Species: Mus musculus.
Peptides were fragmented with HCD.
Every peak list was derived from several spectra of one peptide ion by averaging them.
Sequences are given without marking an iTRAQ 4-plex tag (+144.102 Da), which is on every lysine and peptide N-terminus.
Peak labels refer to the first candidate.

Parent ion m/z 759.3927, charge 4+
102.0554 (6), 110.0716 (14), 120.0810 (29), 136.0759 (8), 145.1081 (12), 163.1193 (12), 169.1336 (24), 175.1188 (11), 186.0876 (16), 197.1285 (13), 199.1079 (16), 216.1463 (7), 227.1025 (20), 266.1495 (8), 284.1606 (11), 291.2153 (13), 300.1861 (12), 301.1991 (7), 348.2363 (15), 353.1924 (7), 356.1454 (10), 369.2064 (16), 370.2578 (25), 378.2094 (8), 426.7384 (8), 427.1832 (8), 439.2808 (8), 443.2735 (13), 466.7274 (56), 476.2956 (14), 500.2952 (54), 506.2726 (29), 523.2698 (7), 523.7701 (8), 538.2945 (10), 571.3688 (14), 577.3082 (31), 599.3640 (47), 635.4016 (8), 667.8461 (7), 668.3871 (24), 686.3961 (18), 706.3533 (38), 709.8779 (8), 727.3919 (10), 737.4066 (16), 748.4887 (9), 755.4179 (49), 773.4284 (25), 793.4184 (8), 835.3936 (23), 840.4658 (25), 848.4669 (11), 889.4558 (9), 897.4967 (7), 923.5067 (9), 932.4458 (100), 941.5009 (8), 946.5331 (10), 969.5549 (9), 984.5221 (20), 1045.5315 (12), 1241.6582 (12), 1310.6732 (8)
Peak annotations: y1 +R at 175.1188; y4 +PFS at 506.2726; y5 +A at 577.3082; y6 +E at 706.3533; y7 +E at 835.3936; y8 +P at 932.4458; y8^2+ at 466.7274; y9 +L at 1045.5315; y9^2+ at 523.2698; y11 +PV at 1241.6582; y14^2+ +PKS(+79.97) at 889.4558; b1 +A at 216.1463; b3 +LN at 443.2735; b4 +G at 500.2952; b5 +V at 599.3640; b6 +S at 686.3961; b7 +S at 773.4284; b9 +PV at 969.5549; y12-H3PO4 at 1310.6732; y14-H3PO4^2+ at 840.4658; y17-H3PO4^2+ at 984.5221; b6-H2O at 668.3871; b7-H2O at 755.4179; b15-H3PO4^2+ at 848.4669; b17-H3PO4^2+ at 946.5331; a5 at 571.3688; internal-PV-CO at 169.1336; internal-PV at 197.1285; internal-PE-CO at 199.1079; internal-PE at 227.1025; internal-SPV-H2O at 266.1495; internal-SPV at 284.1606; internal-PEE at 356.1454; internal-PK at 370.2578; internal-PEEA at 427.1832; immonium E at 102.0554; immonium F at 120.0810; cleaved tag at 145.1081; y9^2+ isotope at 523.7701
Match: ALNGVSSPVSSNPKS(+79.97)PVLPEEAPFSR
Chance of being right: 99%
Mods: phosphorylation on S15 | Calculated mass: 3033.5416 Da | Matched intensity: 77% | Organism: Mus musculus | Residues the ladder does not order: L2-N3, P8-V9, S10-N12, P13-S15, P16-V17, P23-S25